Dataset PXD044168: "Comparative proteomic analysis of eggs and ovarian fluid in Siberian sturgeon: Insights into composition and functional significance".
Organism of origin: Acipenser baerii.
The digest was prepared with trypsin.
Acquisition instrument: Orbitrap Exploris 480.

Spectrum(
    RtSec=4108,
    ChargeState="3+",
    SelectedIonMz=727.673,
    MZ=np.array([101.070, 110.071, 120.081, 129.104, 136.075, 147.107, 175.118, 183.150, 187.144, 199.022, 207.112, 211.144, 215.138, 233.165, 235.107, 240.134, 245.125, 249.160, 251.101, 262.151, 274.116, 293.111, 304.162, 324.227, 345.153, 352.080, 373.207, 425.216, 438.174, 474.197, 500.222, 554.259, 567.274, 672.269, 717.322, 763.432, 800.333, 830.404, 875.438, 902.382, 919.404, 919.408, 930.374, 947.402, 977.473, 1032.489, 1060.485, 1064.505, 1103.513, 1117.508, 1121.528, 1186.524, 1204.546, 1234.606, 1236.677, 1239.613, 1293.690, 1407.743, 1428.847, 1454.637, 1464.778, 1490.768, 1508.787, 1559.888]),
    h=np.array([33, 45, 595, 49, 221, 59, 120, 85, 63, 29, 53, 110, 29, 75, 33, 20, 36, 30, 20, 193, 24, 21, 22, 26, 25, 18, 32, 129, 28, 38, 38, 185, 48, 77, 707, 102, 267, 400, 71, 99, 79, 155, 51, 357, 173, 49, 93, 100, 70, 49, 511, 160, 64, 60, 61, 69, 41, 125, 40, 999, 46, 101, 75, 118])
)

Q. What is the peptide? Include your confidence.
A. YAQHGDQFLGSFLYEYSR, probability 0.99

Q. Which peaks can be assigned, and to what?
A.
- 175.118: y1
- 262.151: y2
- 425.216: y3
- 554.259: y4
- 717.322: y5
- 830.404: y6
- 977.473: y7
- 1064.505: y8
- 1121.528: y9
- 1234.606: y10
- 235.107: b2
- 500.222: b4
- 672.269: b6
- 800.333: b7
- 947.402: b8
- 474.197: b8^2+
- 1060.485: b9
- 1117.508: b10
- 1204.546: b11
- 245.125: y2-17
- 1103.513: y9-18
- 345.153: b3-18
- 930.374: b8-17
- 1186.524: b11-18
- 207.112: a2
- 919.408: a8
- 1032.489: a9
- 251.101: internal-YS
- 293.111: internal-YE
- 438.174: internal-QHGD
- 101.070: imm Q
- 110.071: imm H
- 120.081: imm F
- 136.075: imm Y

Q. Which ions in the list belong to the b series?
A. b2, b4, b6, b7, b8, b9, b10 and b11.

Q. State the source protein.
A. Serum albumin 2 (EOD39_11471, A0A662YVA5, Acipenser ruthenus), residues 383 to 400.